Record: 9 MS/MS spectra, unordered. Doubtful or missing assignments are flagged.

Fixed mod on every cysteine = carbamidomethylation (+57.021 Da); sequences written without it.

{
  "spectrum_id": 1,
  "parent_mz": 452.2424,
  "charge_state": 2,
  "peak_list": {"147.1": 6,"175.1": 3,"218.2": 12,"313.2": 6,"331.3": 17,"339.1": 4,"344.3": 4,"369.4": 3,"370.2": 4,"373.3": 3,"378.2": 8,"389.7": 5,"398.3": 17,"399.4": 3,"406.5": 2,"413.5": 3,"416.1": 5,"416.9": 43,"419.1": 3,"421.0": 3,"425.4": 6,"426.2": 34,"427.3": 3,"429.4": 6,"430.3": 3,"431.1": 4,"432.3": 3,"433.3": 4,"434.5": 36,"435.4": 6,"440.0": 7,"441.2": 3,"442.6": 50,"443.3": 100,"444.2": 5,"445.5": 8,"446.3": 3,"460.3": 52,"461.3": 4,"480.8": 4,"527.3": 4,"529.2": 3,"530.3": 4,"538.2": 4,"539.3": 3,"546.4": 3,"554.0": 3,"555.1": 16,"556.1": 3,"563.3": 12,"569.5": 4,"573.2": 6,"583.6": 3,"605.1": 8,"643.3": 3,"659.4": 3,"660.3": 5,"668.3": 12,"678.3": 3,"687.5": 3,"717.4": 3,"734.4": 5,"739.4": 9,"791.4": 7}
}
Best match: ESNLEIAK
Estimated probability: 99%
Not ruled out: none found
Bond coverage: 5 of 7
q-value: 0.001
Ion assignments:
y1 147.1
y2 218.2
y3 331.3
b4-H2O 426.2
parent-H2O²⁺ 443.3
y4 460.3
y4 isotope 461.3
b5-H2O 555.1
b5-H2O isotope 556.1
b5 573.2
b6-H2O 668.3
y6 687.5
b7-H2O 739.4

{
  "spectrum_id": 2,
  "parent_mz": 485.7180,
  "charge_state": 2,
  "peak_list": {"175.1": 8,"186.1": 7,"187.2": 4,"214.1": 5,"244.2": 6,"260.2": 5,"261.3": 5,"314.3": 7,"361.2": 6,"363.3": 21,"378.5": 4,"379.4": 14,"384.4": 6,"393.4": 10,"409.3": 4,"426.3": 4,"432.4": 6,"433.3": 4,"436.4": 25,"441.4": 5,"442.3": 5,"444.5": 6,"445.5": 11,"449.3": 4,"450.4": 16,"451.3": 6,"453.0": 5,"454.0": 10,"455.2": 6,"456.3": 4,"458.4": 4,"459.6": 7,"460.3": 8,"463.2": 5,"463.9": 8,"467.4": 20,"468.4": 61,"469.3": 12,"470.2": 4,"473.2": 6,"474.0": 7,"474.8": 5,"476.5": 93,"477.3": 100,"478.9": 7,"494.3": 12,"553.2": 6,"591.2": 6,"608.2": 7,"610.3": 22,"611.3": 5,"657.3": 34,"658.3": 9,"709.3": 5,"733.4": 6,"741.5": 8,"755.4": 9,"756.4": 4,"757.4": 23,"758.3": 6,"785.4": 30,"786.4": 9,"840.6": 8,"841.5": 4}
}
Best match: ANQYMSEK
Estimated probability: 99%
Not ruled out: none found
Bond coverage: 5 of 7
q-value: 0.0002
Ion assignments:
b2 186.1
b3 314.3
y3 363.3
y6²⁺ 393.4
y7²⁺ 450.4
b4-NH3 460.3
parent-H2O²⁺ 476.5
y4 494.3
b5-NH3 591.2
b5 608.2
y5 657.3
y5 isotope 658.3
y6 785.4
y6 isotope 786.4

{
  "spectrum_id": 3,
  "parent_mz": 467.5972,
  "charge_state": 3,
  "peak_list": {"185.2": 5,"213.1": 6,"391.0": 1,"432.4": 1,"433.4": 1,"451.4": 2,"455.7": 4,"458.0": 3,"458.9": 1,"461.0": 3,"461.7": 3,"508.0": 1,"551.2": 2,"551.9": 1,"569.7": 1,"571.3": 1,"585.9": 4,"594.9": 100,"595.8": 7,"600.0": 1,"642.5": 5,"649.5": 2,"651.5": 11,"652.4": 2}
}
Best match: VLSSIFEEHLVK
Estimated probability: 90%
Not ruled out: none found
Bond coverage: 4 of 11
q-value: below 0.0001
Ion assignments:
a2 185.2
b2 213.1
y7²⁺ 451.4
parent-H2O³⁺ 461.7
y9²⁺ 551.2
y10-H2O²⁺ 585.9
y10²⁺ 594.9
y11-H2O²⁺ 642.5
y11²⁺ 651.5

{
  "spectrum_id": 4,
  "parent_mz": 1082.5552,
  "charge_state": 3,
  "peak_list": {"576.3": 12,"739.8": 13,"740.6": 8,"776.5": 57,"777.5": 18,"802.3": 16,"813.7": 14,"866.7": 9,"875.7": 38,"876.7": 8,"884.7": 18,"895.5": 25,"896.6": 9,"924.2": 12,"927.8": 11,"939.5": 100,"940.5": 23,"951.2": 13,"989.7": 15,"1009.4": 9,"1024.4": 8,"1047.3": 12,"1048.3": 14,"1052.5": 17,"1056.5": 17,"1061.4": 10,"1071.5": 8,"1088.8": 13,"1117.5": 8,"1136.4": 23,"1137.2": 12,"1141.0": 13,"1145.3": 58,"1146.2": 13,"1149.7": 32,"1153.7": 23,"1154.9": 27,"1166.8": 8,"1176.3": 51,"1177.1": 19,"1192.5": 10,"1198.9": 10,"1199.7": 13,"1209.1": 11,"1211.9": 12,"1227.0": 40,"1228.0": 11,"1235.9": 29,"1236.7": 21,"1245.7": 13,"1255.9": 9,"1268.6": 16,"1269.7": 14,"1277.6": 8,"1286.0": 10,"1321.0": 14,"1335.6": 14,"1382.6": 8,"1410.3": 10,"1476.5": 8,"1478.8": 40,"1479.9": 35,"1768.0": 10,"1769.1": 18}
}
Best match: ALHEAQSGTPGPVFVEFPIDTLYPYELVR
Estimated probability: 90%
Not ruled out: none found
Bond coverage: 10 of 28
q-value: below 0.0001
Ion assignments:
y6 776.5
y6 isotope 777.5
b17-H2O²⁺ 875.7
b17²⁺ 884.7
b9 895.5
b9 isotope 896.6
b18-H2O²⁺ 924.2
y15²⁺ 927.8
y7 939.5
y7 isotope 940.5
b19²⁺ 989.7
b20²⁺ 1047.3
y8 1052.5
b21-H2O²⁺ 1088.8
b22-H2O²⁺ 1145.3
y9 1153.7
y20²⁺ 1176.3
y21²⁺ 1227.0
b23²⁺ 1235.9
b13 1245.7
y10 1268.6
y10 isotope 1269.7
y12 1478.8
y12 isotope 1479.9
b17 1768.0

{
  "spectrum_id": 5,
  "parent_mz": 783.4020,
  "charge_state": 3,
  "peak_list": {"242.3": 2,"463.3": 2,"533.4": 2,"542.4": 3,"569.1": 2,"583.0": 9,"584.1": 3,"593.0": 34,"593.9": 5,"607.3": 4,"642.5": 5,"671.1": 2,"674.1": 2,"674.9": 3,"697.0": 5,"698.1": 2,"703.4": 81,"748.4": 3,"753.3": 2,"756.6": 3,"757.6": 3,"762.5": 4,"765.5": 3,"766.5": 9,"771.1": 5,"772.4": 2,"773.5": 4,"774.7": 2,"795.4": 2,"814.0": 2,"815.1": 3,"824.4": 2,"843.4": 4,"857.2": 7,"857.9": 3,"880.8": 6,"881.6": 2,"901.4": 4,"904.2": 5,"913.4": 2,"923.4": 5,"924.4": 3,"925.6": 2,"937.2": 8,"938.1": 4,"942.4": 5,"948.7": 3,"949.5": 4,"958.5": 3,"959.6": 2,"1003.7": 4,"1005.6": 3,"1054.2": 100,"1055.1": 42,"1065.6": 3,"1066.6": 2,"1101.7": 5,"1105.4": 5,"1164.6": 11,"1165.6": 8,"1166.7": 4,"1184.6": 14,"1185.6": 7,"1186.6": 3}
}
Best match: LKPHLMSEEVPEDWDAKPVK
Estimated probability: 99%
Not ruled out: none found
Bond coverage: 11 of 19
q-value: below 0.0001
Ion assignments:
b2 242.3
y5 542.4
b10²⁺ 583.0
y10²⁺ 593.0
y11²⁺ 642.5
y18³⁺ or b6-NH3 703.4
y14²⁺ 815.1
y7 843.4
y16²⁺ 937.2
y8 958.5
y8 isotope 959.6
b17²⁺ 1003.7
y17²⁺ 1005.6
y18²⁺ 1054.2
b9 1065.6
b9 isotope 1066.6
b19²⁺ 1101.7
b10 1164.6
b10 isotope 1165.6
y10 1184.6
y10 isotope 1185.6

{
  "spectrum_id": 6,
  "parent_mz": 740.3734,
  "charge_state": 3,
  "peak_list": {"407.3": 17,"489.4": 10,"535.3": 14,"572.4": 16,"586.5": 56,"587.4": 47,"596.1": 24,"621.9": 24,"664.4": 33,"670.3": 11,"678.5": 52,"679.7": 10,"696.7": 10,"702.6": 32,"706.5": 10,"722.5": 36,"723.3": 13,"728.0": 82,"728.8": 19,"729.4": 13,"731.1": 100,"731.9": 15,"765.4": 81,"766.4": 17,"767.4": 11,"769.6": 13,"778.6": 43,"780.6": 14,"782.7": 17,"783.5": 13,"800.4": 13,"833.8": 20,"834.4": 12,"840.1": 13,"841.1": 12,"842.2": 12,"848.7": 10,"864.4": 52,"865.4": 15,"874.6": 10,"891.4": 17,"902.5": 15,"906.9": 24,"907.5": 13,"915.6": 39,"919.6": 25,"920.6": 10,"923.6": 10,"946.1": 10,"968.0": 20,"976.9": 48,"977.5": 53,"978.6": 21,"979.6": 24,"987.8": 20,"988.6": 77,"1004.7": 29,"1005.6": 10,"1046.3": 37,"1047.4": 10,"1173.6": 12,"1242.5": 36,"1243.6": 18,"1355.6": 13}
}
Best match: MLEGANALDMPVIVTEQYPK
Estimated probability: 99%
Not ruled out: none found
Bond coverage: 11 of 19
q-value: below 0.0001
Ion assignments:
y3 407.3
y8²⁺ 489.4
y4 535.3
b11²⁺ 572.4
b12²⁺ 621.9
y5 664.4
b7-NH3 670.3
b13²⁺ 678.5
b14²⁺ 728.0
y6 765.4
y6 isotope 766.4
b15-H2O²⁺ 769.6
b15²⁺ 778.6
b8 800.4
y7 864.4
y7 isotope 865.4
b17²⁺ 906.9
y17²⁺ 923.6
y8 977.5
y8 isotope 978.6
b18²⁺ 988.6
b10 1046.3
b10 isotope 1047.4
y10 1173.6
b12 1242.5
b12 isotope 1243.6
b13 1355.6

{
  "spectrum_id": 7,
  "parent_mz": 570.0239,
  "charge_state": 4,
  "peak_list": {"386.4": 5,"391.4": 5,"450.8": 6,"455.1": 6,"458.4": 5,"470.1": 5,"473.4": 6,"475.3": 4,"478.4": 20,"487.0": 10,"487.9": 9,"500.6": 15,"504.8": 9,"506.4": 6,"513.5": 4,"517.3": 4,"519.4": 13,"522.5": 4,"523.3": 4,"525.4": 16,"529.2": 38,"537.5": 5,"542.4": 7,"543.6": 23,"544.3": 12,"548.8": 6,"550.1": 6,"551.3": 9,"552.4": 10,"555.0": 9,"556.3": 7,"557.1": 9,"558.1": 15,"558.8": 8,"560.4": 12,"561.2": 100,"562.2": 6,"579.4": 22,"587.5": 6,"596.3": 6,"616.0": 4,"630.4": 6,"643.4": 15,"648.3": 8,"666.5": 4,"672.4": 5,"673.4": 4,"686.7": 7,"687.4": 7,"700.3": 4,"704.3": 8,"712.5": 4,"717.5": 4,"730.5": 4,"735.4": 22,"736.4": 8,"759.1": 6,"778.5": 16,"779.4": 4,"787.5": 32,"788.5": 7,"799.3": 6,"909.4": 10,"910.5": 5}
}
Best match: KDVETMGGSSQASVEGTTHTVR
Estimated probability: 90%
Not ruled out: none found
Bond coverage: 3 of 21
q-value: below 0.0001
Ion assignments:
y16³⁺ 525.4
b11²⁺ 561.2
y11²⁺ 579.4
y12²⁺ 643.4
b6 704.3
y16-H2O²⁺ 778.5
y16²⁺ 787.5

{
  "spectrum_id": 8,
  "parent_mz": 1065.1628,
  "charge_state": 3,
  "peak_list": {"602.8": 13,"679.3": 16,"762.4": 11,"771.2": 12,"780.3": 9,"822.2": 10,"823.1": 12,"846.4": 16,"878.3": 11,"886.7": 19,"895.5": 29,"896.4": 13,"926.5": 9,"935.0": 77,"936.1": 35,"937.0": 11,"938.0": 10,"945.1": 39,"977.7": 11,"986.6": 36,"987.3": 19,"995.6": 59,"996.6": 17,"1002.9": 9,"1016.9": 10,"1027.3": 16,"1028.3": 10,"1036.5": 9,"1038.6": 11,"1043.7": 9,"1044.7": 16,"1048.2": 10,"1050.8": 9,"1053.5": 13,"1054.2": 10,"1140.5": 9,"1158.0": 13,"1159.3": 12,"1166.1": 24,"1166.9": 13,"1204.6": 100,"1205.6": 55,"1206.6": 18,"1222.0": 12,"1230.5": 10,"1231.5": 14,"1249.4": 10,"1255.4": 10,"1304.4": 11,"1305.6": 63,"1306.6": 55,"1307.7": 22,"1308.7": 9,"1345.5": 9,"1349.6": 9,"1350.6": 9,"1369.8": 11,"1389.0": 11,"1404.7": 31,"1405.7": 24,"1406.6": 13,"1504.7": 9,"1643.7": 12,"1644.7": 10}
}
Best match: EIKEYCGDDYNTAMVVTPDSLITCGTLK
Estimated probability: 90%
Not ruled out: none found
Bond coverage: 7 of 27
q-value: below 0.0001
From protein: Uncharacterized protein (CGI_10014778, K1Q4J4)
Taxon: Magallana gigas
Ion assignments:
y11²⁺ 602.8
y6 679.3
b13²⁺ 780.3
b16²⁺ 945.1
b17-H2O²⁺ 986.6
b17²⁺ 995.6
y21²⁺ 1158.0
y11 1204.6
y11 isotope 1205.6
b10-H2O 1255.4
y12 1305.6
y12 isotope 1306.6
b24²⁺ 1389.0
y13 1404.7
y13 isotope 1405.7

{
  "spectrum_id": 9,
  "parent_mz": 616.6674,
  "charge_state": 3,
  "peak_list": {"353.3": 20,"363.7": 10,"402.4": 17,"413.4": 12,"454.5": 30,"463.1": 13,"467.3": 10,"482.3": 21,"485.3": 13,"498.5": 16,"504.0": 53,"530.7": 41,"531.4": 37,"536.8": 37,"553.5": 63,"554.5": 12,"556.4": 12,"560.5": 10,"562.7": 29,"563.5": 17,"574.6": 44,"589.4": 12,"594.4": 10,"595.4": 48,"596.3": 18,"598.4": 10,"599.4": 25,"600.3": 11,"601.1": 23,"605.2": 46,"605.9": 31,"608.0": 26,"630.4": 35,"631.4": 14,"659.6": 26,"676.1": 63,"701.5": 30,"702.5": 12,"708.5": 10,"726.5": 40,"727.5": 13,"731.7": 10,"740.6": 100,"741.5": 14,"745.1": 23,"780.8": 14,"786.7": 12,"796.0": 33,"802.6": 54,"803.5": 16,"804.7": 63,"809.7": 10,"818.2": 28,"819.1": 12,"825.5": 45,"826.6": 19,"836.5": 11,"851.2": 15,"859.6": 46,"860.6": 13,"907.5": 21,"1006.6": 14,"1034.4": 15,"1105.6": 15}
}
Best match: [Gln->pyro-Glu]-QIQELIEAVVLPM[Oxidation]THK
Estimated probability: 40%
Not ruled out: NVQTLSIYDIAVELNR - 30%
The fragments do not clearly separate these candidates.
Ion assignments, taking the likeliest candidate:
b3 353.3
b4 482.3
b5 595.4
b5 isotope 596.3
b6 708.5

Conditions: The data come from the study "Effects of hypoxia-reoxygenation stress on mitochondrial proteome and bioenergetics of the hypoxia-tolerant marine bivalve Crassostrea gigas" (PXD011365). The sample was taken from Magallana gigas. Digestion enzyme: trypsin. Fragment masses are of low resolution, good to about 0.5 m/z.